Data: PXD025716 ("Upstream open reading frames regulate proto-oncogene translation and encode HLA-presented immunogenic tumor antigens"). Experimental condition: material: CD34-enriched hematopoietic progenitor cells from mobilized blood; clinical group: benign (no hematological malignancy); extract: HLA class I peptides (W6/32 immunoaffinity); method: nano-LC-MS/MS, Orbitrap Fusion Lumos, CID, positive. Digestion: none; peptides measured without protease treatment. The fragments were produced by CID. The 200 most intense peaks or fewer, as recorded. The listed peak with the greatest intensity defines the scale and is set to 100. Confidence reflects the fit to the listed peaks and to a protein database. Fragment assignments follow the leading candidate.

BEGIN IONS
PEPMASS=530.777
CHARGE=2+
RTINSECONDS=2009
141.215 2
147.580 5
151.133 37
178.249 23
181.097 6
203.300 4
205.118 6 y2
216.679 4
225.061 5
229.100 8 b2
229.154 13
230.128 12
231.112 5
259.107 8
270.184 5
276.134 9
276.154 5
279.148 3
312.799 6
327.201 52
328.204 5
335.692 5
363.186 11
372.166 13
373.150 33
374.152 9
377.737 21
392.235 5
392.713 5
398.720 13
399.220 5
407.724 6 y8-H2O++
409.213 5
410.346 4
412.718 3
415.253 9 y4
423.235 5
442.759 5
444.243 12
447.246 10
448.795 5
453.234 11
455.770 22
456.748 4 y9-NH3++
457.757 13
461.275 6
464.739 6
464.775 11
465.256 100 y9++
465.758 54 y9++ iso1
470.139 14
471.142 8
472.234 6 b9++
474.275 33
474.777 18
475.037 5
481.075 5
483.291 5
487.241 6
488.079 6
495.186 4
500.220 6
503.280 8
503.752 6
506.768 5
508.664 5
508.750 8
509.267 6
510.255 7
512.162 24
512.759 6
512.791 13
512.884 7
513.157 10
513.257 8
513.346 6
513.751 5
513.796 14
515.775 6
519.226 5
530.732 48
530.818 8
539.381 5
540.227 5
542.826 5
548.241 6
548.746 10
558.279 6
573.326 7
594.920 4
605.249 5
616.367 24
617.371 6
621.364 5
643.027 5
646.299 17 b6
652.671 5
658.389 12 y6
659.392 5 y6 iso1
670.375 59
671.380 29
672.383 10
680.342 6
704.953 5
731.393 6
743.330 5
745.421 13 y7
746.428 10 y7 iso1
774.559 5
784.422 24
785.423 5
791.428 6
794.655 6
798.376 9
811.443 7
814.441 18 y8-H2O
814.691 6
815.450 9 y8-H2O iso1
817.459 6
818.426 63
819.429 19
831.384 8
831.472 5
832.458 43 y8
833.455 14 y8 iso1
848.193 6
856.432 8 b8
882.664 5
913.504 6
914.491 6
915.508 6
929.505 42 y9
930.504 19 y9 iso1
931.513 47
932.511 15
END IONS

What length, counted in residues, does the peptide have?
It has 10 residues.

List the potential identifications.
MPSSSRPLSV
Chance of being right: 0.99
Other contenders: n/a
Likely interfering peptide: KLSDILNEK (2+, m/z 530.30): 276.15 y2, 444.24 b4, 503.28 y4, 616.37 y5, 731.39 y6, 818.43 y7, 913.50 b8, 931.51 y8